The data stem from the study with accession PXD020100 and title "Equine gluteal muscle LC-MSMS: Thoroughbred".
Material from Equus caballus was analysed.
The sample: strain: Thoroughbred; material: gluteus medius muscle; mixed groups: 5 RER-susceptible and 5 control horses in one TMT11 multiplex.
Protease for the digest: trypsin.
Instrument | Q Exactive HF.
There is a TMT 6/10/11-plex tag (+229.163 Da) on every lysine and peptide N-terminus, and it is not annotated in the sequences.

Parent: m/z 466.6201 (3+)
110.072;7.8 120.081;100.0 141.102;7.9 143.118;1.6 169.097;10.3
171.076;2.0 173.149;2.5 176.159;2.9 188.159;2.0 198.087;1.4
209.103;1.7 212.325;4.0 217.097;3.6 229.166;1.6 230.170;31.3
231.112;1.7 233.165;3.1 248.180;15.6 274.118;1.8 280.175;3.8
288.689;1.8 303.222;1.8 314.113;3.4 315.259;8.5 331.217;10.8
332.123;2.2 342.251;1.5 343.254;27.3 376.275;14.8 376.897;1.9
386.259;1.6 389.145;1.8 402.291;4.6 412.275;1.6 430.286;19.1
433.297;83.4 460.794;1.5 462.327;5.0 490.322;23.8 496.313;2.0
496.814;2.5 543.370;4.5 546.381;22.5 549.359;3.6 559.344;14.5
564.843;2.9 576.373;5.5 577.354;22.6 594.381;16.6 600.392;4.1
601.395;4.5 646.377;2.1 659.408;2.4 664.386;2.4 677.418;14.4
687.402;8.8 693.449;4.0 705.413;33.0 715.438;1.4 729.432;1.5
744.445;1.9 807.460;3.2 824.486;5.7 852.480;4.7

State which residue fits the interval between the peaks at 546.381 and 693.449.
The residue mass of phenylalanine (F) is 147.068, which matches the gap of 147.068.

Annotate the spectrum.
120.081 imm. F, 230.170 cleaved tag, 315.259 a1, 343.254 b1, 376.275 y1, 433.297 y2, 462.327 a2, 490.322 b2, 546.381 y3, 549.359 a3, 559.344 b3-18, 577.354 b3, 677.418 a4, 687.402 b4-18, 693.449 y4, 705.413 b4, 824.486 a5, 852.480 b5

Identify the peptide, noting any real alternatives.
LFSQFLGK
Reliability: very strong
Runners-up: none found

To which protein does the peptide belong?
Glutathione S-transferase (A0A3Q2I9R9), residues 76 to 83; the same sequence is also encoded elsewhere (other genes: 6).